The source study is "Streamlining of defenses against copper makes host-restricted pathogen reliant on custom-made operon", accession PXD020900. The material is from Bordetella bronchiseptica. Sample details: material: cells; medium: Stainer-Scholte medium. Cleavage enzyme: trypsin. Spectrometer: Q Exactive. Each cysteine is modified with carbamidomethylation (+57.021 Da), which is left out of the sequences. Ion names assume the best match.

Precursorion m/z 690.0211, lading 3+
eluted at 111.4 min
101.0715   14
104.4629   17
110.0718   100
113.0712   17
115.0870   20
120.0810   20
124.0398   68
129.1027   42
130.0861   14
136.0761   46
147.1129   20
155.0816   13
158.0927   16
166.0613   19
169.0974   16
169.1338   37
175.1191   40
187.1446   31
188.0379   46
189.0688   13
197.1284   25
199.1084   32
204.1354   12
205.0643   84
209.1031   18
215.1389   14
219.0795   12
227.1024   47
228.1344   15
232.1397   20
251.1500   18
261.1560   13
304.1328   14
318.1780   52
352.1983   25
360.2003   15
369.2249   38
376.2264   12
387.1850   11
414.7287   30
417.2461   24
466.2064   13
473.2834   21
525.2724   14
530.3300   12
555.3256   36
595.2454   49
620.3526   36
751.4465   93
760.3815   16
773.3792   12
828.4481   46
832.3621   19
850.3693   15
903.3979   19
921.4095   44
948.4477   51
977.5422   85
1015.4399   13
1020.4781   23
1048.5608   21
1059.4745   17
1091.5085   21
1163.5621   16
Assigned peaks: 175.12 = y1, 369.22 = y3, 555.33 = y5, 751.45 = y7, 376.23 = y7(2+), 977.54 = y9, 466.21 = b5, 595.25 = b6, 850.37 = b9, 921.41 = b10, 1020.48 = b11, 1091.51 = b12, 158.09 = y1-17, 352.20 = y3-17, 832.36 = b9-18, 903.40 = b10-18, 115.09 = a2, 110.07 = imm. H
Candidate peptides:
1. AAGEHEPASAVAPEPVSVPPR (prob. 99%)
Chemical formula: C90H142N26O30; Calculated monoisotopic mass: 2067.0385 Da; Precursor error: +1.4 ppm; Explained intensity: 36%; Organism: Bordetella bronchiseptica; Precursor neutral mass: 2067.041 Da; Stretches of unproven order: A1-H5, P7-S9, P13-E14, P15-V16, S17-V18
Likely also present: LTDGYHAFLQGR, 2+, precursor 689.35. Ions: 215.14 = b2, 232.14 = y2, 360.20 = y3, 387.19 = b4, 473.28 = y4, 620.35 = y5, 828.45 = y7, 1163.56 = y10